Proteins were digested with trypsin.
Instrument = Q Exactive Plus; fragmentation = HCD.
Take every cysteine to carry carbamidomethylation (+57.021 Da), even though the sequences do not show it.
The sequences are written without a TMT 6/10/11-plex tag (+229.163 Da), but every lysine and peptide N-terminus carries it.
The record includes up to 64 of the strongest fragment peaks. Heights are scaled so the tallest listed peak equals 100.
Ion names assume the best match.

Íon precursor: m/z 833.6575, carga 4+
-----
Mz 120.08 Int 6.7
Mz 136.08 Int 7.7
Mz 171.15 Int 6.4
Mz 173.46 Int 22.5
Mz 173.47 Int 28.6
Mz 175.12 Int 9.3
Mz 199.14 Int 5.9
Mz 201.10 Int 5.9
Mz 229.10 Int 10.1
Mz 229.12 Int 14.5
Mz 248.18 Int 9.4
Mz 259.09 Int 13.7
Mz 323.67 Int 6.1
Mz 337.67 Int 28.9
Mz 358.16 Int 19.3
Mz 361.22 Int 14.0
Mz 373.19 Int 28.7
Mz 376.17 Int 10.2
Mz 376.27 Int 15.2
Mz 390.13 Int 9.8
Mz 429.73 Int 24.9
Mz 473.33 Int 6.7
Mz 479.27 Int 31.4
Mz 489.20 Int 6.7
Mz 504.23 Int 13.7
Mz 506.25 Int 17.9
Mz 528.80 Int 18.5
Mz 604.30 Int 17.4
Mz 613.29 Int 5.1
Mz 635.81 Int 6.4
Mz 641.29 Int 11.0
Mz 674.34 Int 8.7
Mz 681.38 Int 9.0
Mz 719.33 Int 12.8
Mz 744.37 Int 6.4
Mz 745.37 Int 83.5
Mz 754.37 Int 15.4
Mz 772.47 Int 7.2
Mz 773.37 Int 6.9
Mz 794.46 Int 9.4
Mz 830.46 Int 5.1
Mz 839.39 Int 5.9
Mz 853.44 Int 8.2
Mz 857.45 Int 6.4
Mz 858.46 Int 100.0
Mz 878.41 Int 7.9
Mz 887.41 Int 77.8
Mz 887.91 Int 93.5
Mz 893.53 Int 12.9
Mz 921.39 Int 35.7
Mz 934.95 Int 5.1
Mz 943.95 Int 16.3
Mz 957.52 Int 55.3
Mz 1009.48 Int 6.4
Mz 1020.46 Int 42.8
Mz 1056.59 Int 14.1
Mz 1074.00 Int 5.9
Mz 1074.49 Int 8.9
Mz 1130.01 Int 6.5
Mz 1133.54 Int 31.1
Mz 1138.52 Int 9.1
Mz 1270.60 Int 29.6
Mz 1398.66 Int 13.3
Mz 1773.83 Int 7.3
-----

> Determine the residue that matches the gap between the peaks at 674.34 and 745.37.
The difference is 71.03, which corresponds to alanine (A), residue mass 71.04.

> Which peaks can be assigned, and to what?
{"y1 +R": 175.12, "y3 +SV": 361.22, "y5 +QD": 604.30, "y6 +D": 719.33, "y8 +SD": 921.39, "y9 +V": 1020.46, "y10 +L": 1133.54, "y11 +H": 1270.60, "y11²⁺": 635.81, "y12 +Q": 1398.66, "y13²⁺ +F": 773.37, "y15 +PM": 1773.83, "y15²⁺": 887.41, "y16²⁺ +I": 943.95, "y17²⁺ +M": 1009.48, "y18²⁺ +E": 1074.00, "y19²⁺ +E": 1138.52, "b2 +EM(ox)": 506.25, "b4 +PA": 674.34, "b5 +A": 745.37, "b6 +I": 858.46, "b7 +V": 957.52, "b8 +V": 1056.59, "y15-H2O²⁺": 878.41, "y16-H2O²⁺": 934.95, "y19-NH3²⁺": 1130.01, "b5-CH4SO": 681.38, "b6-CH4SO": 794.46, "b7-CH4SO": 893.53, "a6": 830.46, "internal VV-CO": 171.15, "internal VV": 199.14, "internal PM-CO": 201.10, "internal PM": 229.10, "internal VE": 229.12, "internal EE": 259.09, "internal VEE": 358.16, "internal PMF": 376.17, "internal EEM": 390.13, "internal VEEM": 489.20, "internal PMFQ": 504.23, "internal PMFQH": 641.29, "internal PMFQHL": 754.37, "immonium F": 120.08, "y15²⁺ M+1": 887.91, "y18²⁺ M+1": 1074.49}

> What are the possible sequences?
{"EM(ox)PAAIVVEEMIPMFQHLVSDDQDSVR": 0.99}

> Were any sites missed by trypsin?
No missed sites.